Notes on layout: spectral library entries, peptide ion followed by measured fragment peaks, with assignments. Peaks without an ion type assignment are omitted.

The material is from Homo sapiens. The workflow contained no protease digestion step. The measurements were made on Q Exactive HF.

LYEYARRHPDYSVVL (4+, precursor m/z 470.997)
132.1019:910 = y1
136.0757:620 = immonium Y
231.1700:94 = y2
249.1600:242 = a2
277.1544:51 = b2
642.8141:148 = b10-NH3++
651.3231:999 = b10++
732.8531:220 = b11++
767.3649:753 = b12-H2O++
776.3688:563 = b12++
796.3997:55 = b6
825.9069:96 = b13++
1072.5348:83 = b8-NH3
How sure: secure, 99%